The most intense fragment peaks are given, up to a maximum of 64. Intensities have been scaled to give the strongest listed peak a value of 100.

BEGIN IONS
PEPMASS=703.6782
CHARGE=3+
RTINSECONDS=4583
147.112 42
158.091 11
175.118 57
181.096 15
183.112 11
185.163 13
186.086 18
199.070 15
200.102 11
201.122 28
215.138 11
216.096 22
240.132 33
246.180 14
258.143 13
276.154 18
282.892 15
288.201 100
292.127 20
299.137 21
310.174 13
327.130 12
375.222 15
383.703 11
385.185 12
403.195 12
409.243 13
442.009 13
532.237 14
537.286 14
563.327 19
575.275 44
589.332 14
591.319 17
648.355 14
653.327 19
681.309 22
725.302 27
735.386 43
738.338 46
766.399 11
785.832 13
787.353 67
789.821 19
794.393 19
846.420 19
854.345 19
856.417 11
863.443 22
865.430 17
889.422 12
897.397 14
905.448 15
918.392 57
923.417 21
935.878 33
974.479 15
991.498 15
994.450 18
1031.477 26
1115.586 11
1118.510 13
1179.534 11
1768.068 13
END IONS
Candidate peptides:
1) SAREEVDMLSQQSSSVVEK: 99%
Modified residues: none; Error: +3.4 ppm; Matched intensity: 28%; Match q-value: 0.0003; From protein: Golgin B1 (golgb1, A0A671VXN4); Organism: Sparus aurata; Measured neutral mass: 2108.013 Da
Fragment annotation:
787.353: b7
918.392: b8
735.386: y7
147.112: y1
1031.477: b9
863.443: y8
846.420: y8-17
276.154: y2
375.222: y3
974.479: y9-17
991.498: y9
648.355: y6
258.143: y2-18
1118.510: b10
158.091: b3^2+

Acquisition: This sample is of Sparus aurata origin. Sample details: material: skin mucus; treatment: repeated net-handling. The enzyme used for digestion was trypsin. Spectrometer: Q Exactive.